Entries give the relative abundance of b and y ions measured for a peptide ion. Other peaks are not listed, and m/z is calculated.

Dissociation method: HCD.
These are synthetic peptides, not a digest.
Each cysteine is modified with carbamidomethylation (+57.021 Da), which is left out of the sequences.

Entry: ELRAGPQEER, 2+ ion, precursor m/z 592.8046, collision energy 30
(175.119, 240)(y1) (304.162, 410)(y2) (399.235, 60)(b3) (433.204, 20)(y3) (470.272, 20)(b4) (471.741, 20)(y8^2) (527.294, 20)(b5) (528.283, 999)(y9^2) (658.315, 70)(y5) (715.337, 130)(y6)
(752.405, 80)(b7) (786.374, 200)(y7) (881.448, 360)(b8) (1010.490, 150)(b9)

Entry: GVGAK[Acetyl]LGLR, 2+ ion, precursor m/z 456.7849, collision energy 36
(157.097, 240)(b2) (175.119, 210)(y1) (214.119, 170)(b3) (228.134, 10)(b5^2) (285.156, 20)(b4) (288.203, 40)(y2) (314.711, 90)(y5^2) (345.224, 460)(y3) (350.229, 20)(y6^2) (458.309, 589)(y4)
(628.414, 340)(y5) (699.451, 120)(y6) (738.451, 10)(b8) (756.473, 999)(y7)

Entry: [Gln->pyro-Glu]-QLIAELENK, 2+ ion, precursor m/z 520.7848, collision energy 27
(147.113, 190)(y1) (261.156, 240)(y2) (338.207, 480)(b3) (390.198, 190)(y3) (408.727, 170)(y7^2) (409.245, 280)(b4) (503.282, 669)(y4) (538.287, 160)(b5) (632.325, 490)(y5) (703.362, 999)(y6)

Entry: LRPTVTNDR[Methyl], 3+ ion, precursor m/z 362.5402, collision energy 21
(189.135, 110)(y1) (209.606, 20)(y3^2) (234.650, 40)(b4^2) (260.130, 280)(y4^2) (270.192, 470)(b2) (284.184, 90)(b5^2) (304.162, 140)(y2) (309.664, 10)(y5^2) (334.708, 150)(b6^2) (408.714, 30)(y7^2)
(418.204, 669)(y3) (468.293, 689)(b4) (486.765, 30)(y8^2) (519.252, 999)(y4) (567.361, 460)(b5) (618.321, 20)(y5) (668.409, 20)(b6)

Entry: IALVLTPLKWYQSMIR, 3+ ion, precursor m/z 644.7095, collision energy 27
(175.119, 69)(y1) (185.128, 448)(b2) (298.213, 276)(b3) (397.281, 172)(b4) (506.276, 69)(y4) (556.289, 69)(y8^2) (634.334, 69)(y5) (661.358, 896)(y10^2) (711.882, 758)(y11^2) (768.424, 792)(y12^2)
(797.397, 69)(y6) (817.958, 758)(y13^2) (874.500, 999)(y14^2) (910.019, 482)(y15^2) (983.477, 241)(y7) (1321.708, 138)(y10)

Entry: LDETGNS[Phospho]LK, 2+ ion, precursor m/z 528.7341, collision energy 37
(147.113, 719)(y1) (229.118, 999)(b2) (260.197, 260)(y2) (598.260, 310)(y5) (699.307, 340)(y6) (943.377, 250)(y8)

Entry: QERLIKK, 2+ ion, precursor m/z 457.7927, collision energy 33
(147.113, 849)(y1) (275.208, 300)(y2) (384.740, 70)(b6^2) (414.210, 140)(b3) (527.294, 280)(b4) (640.378, 609)(b5) (768.473, 999)(b6)

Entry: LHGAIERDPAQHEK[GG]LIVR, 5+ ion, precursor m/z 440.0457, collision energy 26
(175.119, 150)(y1) (194.139, 40)(y3^2) (251.150, 470)(b2) (274.187, 999)(y2) (298.159, 20)(b8^3) (308.172, 30)(b3) (371.750, 20)(y5^2) (379.209, 40)(b4) (387.271, 749)(y3) (435.586, 190)(y10^3)
(442.562, 50)(b12^3) (446.735, 759)(b8^2) (485.576, 70)(b13^3) (495.262, 140)(b9^2) (500.355, 140)(y4) (504.801, 110)(y7^2) (525.962, 20)(y12^3) (530.780, 120)(b10^2) (566.289, 110)(b14^3) (568.830, 40)(y8^2)
(568.976, 160)(y13^3) (594.810, 100)(b11^2) (603.983, 70)(b15^3) (606.671, 130)(y14^3) (630.350, 90)(y15^3) (649.357, 10)(y16^3) (652.875, 30)(y10^2) (663.339, 20)(b12^2) (727.860, 20)(b13^2) (742.493, 10)(y5)
(871.536, 20)(y6) (892.464, 10)(b8)

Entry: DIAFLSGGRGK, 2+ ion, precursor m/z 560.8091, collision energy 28
(229.118, 150)(b2) (300.155, 240)(b3) (337.701, 20)(y7^2) (411.235, 90)(y8^2) (417.257, 10)(y4) (446.754, 220)(y9^2) (447.224, 100)(b4) (474.278, 90)(y5) (503.296, 40)(y10^2) (560.308, 20)(b5)
(561.310, 999)(y6) (674.394, 220)(y7) (821.463, 130)(y8) (892.500, 110)(y9)

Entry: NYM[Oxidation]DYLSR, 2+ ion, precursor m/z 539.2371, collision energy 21
(175.119, 70)(y1) (262.151, 240)(y2) (278.114, 490)(b2) (375.235, 190)(y3) (400.684, 90)(y6^2) (425.149, 150)(b3) (482.216, 799)(y7^2) (538.298, 180)(y4) (540.176, 70)(b4) (653.325, 539)(y5)
(703.239, 60)(b5) (800.361, 999)(y6) (816.323, 50)(b6) (903.355, 20)(b7) (963.424, 30)(y7)

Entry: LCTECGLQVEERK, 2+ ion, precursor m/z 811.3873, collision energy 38
(274.122, 609)(b2) (303.214, 230)(y2) (375.170, 120)(b3) (432.257, 300)(y3) (559.785, 120)(y9^2) (561.299, 330)(y4) (660.367, 519)(y5) (754.845, 90)(y12^2) (788.426, 519)(y6) (901.510, 160)(y7)
(958.532, 879)(y8) (1118.562, 999)(y9) (1247.605, 470)(y10) (1348.653, 849)(y11) (1508.683, 70)(y12)